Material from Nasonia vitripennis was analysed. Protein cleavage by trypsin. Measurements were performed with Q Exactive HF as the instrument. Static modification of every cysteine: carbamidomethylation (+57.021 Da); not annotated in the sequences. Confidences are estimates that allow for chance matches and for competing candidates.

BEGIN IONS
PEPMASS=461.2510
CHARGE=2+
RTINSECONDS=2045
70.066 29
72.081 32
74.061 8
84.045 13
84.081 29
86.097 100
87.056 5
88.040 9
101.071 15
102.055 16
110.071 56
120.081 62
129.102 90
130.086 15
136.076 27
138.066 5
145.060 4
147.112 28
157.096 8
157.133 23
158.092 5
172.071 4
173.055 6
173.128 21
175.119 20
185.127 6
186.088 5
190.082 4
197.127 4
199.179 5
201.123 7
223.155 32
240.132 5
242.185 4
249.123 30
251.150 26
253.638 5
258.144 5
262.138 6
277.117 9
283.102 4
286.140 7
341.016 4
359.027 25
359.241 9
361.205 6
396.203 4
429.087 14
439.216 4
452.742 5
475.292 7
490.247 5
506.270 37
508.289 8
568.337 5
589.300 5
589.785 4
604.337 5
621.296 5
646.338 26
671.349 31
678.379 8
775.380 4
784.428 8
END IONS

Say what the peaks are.
175.119 (y1 +R), 508.289 (y4 +YLG), 671.349 (y5 +Y), 784.428 (y6 +L), 251.150 (b2 +HL), 158.092 (y1-NH3), 396.203 (b3-H2O), 223.155 (a2), 86.097 (immonium L/I), 110.071 (immonium H), 136.076 (immonium Y)

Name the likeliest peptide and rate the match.
HLYYLGR
Confidence: 0.95
Runners-up: n/a
Another precursor seems to contribute: FEGVEVDK (2+), giving 147.112 (y1), 262.138 (y2), 277.117 (b2), 361.205 (y3), 490.247 (y4), 646.338 (y6), 775.380 (y7)